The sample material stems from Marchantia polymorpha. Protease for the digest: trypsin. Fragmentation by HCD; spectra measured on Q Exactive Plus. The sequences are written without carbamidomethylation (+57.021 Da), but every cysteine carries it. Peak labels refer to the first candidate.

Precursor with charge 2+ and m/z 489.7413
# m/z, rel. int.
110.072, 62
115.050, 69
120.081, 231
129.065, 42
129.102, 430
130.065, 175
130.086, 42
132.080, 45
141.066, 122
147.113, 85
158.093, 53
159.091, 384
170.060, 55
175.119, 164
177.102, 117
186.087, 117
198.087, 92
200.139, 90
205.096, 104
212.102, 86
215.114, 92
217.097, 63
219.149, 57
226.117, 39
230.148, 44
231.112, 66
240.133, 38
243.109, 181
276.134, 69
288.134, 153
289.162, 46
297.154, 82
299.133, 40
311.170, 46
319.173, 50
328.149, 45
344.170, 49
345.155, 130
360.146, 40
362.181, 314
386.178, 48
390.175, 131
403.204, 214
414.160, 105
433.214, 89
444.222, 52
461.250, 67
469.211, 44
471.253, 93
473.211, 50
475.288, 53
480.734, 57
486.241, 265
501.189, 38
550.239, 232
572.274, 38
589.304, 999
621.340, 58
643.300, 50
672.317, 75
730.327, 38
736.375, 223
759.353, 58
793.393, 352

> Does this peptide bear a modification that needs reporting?
The answer is no.

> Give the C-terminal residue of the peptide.
Arginine, written R.

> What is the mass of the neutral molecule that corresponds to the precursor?
(m/z − 1.00728) × 2 = 977.468 Da.

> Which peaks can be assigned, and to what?
b2 (115.050); immonium F (120.081); a3 (158.093); y1 (175.119); b3 (186.087); y2-NH3 (215.114); b4 (243.109); int AGF (276.134); y3 (319.173); a5 (362.181); b5 (390.175); y4 (433.214); y5-NH3 (473.211); precursor-H2O++ (480.734); y6-NH3 (572.274); y6 (589.304); y7 (736.375); y8 (793.393)

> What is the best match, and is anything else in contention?
1) GGAGFVGNSGR	99%

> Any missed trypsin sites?
None present.

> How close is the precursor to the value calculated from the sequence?
m/z (calc) = 489.7412; error = +0.2 ppm.

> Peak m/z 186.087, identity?
m/z 186.087, ion b3, the first 3 residues (GGA), charge 1+.